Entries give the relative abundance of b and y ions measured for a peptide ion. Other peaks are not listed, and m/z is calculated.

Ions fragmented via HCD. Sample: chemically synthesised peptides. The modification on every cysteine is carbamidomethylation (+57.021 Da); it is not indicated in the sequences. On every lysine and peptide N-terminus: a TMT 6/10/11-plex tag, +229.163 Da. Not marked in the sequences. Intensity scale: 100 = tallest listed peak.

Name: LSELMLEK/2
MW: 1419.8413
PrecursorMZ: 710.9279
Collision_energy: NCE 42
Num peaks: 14
343.254 61 b1
376.276 80 y1
430.286 36 b2
505.318 36 y2
559.329 100 b3
618.402 38 y3
672.413 68 b4
749.443 24 y4
803.453 46 b5
862.527 13 y5
916.538 16 b6
991.570 4 y6
1045.580 10 b7
1078.602 11 y7

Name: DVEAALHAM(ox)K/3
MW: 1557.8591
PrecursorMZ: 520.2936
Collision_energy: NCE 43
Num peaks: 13
345.197 16 b1
366.207 6 y4++
376.276 30 y1
444.266 14 b2
483.266 6 b7++
518.785 4 b8++
523.311 8 y2
573.308 44 b3
594.348 10 y3
644.345 80 b4
715.382 100 b5
731.407 2 y4
828.466 40 b6

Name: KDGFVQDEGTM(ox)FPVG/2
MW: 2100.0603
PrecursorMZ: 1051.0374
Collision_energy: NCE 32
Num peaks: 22
175.108 9 y2
272.160 100 y3
419.229 29 y4
566.264 2 y5
587.428 39 b1
624.853 82 b7++
689.374 30 b8++
702.455 39 b2
717.885 27 b9++
768.409 60 b10++
841.927 48 b11++
906.545 17 b4
915.461 21 b12++
963.987 2 b13++
1005.613 11 b5
1013.521 4 b14++
1133.672 9 b6
1248.699 18 b7
1377.741 6 b8
1434.763 4 b9
1535.811 5 b10
1682.846 1 b11

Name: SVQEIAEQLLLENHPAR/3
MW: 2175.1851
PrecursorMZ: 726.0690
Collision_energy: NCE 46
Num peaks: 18
175.119 15 y1
246.156 2 y2
317.202 13 b1
343.209 22 y3
416.271 27 b2
480.268 7 y4
544.329 39 b3
594.311 13 y5
673.372 100 b4
723.353 10 y6
786.456 26 b5
836.437 13 y7
857.493 17 b6
949.521 11 y8
986.536 10 b7
1062.605 4 y9
1114.594 4 b8
1190.664 2 y10

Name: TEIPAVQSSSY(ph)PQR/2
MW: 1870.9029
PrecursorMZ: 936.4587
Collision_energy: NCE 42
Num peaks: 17
175.119 23 y1
303.178 2 y2
331.218 23 b1
400.230 17 y3
460.260 100 b2
573.345 28 b3
643.260 2 y4
670.397 4 b4
730.292 3 y5
741.434 14 b5
817.324 3 y6
840.503 6 b6
904.356 4 y7
968.561 2 b7
1131.483 2 y9
1299.573 10 y11
1412.657 1 y12